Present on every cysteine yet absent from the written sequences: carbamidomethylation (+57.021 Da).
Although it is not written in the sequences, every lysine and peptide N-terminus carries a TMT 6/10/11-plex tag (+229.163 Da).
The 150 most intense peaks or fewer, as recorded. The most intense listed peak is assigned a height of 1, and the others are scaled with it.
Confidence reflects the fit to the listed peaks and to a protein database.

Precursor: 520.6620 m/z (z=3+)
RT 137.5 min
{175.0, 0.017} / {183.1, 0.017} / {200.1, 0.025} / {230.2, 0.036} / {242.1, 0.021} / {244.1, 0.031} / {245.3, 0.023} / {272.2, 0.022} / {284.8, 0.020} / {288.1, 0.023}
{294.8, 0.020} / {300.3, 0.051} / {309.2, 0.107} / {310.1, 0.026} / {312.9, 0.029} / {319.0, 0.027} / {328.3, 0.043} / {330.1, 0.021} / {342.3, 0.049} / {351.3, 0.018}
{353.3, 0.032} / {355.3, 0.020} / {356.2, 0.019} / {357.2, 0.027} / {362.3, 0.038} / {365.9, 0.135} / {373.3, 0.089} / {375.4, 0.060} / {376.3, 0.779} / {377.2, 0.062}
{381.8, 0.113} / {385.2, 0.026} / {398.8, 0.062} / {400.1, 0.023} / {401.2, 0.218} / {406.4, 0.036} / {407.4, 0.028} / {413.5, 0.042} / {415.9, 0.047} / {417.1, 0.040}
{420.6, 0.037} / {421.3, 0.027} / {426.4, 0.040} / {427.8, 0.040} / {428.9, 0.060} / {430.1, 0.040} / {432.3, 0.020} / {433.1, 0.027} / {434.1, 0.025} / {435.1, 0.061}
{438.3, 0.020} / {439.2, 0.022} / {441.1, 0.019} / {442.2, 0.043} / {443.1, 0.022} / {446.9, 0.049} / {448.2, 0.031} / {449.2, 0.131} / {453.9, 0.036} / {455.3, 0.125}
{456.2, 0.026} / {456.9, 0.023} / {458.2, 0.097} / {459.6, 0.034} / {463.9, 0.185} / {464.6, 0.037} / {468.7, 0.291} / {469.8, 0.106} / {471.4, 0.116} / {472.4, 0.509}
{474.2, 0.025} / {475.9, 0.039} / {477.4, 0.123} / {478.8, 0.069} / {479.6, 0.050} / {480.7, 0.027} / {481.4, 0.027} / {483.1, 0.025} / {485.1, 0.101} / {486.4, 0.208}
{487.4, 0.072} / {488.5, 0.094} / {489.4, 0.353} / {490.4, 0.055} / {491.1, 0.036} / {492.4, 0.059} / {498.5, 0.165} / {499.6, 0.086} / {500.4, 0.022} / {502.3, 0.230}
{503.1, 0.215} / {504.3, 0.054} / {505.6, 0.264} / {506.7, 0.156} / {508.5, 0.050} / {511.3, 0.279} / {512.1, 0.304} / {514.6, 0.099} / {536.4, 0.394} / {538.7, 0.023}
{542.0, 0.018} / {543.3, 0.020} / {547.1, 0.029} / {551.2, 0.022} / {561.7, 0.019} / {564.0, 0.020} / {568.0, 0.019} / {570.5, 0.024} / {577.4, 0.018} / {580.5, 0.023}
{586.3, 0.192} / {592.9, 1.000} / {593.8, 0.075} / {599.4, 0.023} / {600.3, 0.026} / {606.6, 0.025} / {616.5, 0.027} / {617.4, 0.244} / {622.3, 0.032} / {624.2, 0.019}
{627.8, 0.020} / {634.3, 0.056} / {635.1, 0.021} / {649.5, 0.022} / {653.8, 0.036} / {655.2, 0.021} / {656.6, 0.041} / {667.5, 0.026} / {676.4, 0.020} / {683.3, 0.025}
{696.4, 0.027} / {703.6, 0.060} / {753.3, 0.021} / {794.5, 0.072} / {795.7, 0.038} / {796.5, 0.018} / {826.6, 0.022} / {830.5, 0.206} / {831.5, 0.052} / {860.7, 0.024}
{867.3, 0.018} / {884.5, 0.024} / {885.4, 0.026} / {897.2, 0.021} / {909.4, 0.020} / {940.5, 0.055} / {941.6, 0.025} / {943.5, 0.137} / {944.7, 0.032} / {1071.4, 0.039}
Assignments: 309.2 y3^2, 365.9 y4^2, 376.3 y1, 377.2 y1 iso1, 471.4 y2-H2O, 472.4 b6^2, 489.4 y2, 490.4 y2 iso1, 536.4 b7^2, 586.3 b3, 592.9 b8^2, 617.4 y3, 830.5 b5, 831.5 b5 iso1, 943.5 b6, 944.7 b6 iso1
Proposed sequence: WAVPFIQIK
Chance of being right: 99%
PTMs: only the fixed ones
Chemical formula: C72[13C]8H124N14[15N]2O15
Theoretical neutral mass: 1558.9641 Da
Error: +0.0 ppm
Share of listed intensity explained: 38%
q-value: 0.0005
From protein: Ectopic P granules protein 5 homolog (EPG5, Q9HCE0)
Protein's organism: Homo sapiens

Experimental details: The sample was prepared from Homo sapiens. Experimental condition: fraction: 17. Digestion: trypsin. Fragmentation by CID; spectra measured on Orbitrap Fusion Lumos. Fragments were measured at unit resolution, so match them within 0.5 m/z.